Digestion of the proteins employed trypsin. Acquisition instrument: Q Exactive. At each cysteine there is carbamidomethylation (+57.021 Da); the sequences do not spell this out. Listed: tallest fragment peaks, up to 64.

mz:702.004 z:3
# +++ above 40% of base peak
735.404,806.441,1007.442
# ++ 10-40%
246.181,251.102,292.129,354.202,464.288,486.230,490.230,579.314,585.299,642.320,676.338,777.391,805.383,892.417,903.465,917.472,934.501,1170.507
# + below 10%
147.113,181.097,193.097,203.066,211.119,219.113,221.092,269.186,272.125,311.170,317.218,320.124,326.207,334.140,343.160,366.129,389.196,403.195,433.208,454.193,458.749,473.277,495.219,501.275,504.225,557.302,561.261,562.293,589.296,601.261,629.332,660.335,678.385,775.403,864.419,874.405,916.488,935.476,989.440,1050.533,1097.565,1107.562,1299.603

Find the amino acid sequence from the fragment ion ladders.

The precursor at m/z 702.004 with charge 3+ has a neutral mass of 2102.990 Da.

In the y series, reading runs from the C-terminus and begins at water plus a proton (19.018):
y1 147.113: +128.095 = K
y2 246.181: +99.068 = V
y3 317.218: +71.037 = A
y4 464.288: +147.070 = F
y5 579.314: +115.026 = D
y6 678.385: +99.071 = V
y7 735.404: +57.019 = G
y8 806.441: +71.037 = A
y9 934.501: +128.060 = Q
y10 1097.565: +163.064 = Y
MH+ exceeds the last y ion by 1006.43, corresponding to a gap, not read here

Starting from a proton (1.007), the b series reads from the N-terminus:
b? 486.230: +485.223 = a gap, not read here
b? 585.299: +99.069 = V
b? 642.320: +57.021 = G
b? 805.383: +163.063 = Y
b? 892.417: +87.034 = S
b? 1007.442: +115.025 = D
b? 1170.507: +163.065 = Y

Reading, N- to C-terminus: <485.223>VGYSDYQAGVDFAVK (unresolved stretches are given as masses).

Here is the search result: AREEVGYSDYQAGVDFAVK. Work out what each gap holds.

Gap 485.223 -> AREE (485.223)
Peptide mass: 2102.991 Da (calculated).

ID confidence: 99%
Fragment assignments:
147.113	y(1)
246.181	y(2)
317.218	y(3)
464.288	y(4)
579.314	y(5)
678.385	y(6)
735.404	y(7)
806.441	y(8)
934.501	y(9)
1097.565	y(10)
874.405	y(16)++
486.230	b(4)
585.299	b(5)
642.320	b(6)
805.383	b(7)
403.195	b(7)++
892.417	b(8)
1007.442	b(9)
504.225	b(9)++
1170.507	b(10)
562.293	y(5)-NH3
916.488	y(9)-H2O
917.472	y(9)-NH3
458.749	y(9)-H2O++
211.119	b(2)-NH3
989.440	b(9)-H2O
495.219	b(9)-H2O++
557.302	a(5)
777.391	a(7)
864.419	a(8)
193.097	GY-CO internal
203.066	SD internal
219.113	FA internal
221.092	GY internal
251.102	YS internal
272.125	GVD internal
292.129	YQ internal
334.140	DFA internal
343.160	AGVD internal
366.129	YSD internal
433.208	VDFA internal